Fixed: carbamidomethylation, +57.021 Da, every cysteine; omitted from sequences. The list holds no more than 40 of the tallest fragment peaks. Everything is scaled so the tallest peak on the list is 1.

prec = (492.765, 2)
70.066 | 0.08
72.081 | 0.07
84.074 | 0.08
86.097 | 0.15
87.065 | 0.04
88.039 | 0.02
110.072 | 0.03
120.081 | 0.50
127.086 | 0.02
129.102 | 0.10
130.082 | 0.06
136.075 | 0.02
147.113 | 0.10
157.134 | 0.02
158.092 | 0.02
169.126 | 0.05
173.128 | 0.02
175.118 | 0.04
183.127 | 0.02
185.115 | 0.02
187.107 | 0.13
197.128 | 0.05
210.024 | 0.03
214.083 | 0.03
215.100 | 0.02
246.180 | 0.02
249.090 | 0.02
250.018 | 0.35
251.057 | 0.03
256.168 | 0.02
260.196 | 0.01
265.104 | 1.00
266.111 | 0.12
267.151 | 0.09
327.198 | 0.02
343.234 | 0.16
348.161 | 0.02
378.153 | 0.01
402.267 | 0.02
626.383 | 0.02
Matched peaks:
  147.113 y1 +K
  246.180 y2 +V
  343.234 y3 +P
  129.102 y1-H2O
  626.383 y6-CH4SO
  267.151 a2
  348.161 int. M[+15.9949]TV
  70.066 P immonium
  72.081 V immonium
  120.081 F immonium
Putative peptide: FFM[+15.9949]TVPVK
Posterior probability: 0.90
Alternatives: none close
Calculated mass: 983.5150 Da
Matched intensity: 32%
Measured neutral mass: 983.515 Da

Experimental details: Sample species: Mus musculus. Conditions of this sample: strain: C57BL/6J; material: brain extracellular vesicles. The protease here was trypsin. The instrument was Q Exactive HF.